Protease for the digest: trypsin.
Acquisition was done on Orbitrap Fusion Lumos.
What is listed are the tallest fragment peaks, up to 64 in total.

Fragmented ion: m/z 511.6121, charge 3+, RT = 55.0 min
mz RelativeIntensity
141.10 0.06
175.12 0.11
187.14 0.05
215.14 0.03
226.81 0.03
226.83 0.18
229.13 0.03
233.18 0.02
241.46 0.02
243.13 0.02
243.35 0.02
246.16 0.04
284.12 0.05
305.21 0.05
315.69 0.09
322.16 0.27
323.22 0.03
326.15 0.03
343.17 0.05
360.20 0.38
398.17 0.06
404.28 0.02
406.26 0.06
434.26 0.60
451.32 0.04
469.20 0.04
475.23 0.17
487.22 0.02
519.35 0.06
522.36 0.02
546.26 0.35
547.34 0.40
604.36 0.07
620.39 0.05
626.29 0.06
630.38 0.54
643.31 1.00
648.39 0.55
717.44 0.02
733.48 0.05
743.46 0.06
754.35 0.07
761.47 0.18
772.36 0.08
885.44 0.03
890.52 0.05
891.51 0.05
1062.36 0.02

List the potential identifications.
(tmtpro)-EITLEPADNAR
Probability: 0.99

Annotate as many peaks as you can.
y1 (175.12) | internal IT-CO (187.14) | internal IT (215.14) | y2-NH3 (229.13) | internal LE (243.13) | y2 (246.16) | internal PAD (284.12) | cleaved tag (305.21) | y6 2+ (322.16) | y3-NH3 (343.17) | y3 (360.20) | internal PADN (398.17) | a1 (406.26) | b1 (434.26) | internal PADNA (469.20) | y4 (475.23) | a2 (519.35) | y5 (546.26) | b2 (547.34) | a3 (620.39) | y6-NH3 (626.29) | b3-H2O (630.38) | y6 (643.31) | b3 (648.39) | a4 (733.48) | b4-H2O (743.46) | y7-H2O (754.35) | b4 (761.47) | y7 (772.36) | y8 (885.44) | b5 (890.52) | b5 isotope (891.51)

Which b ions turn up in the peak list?
b1, b2, b3, b4 and b5.

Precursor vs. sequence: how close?
The error is -1.4 ppm relative to the theoretical m/z of 511.6128.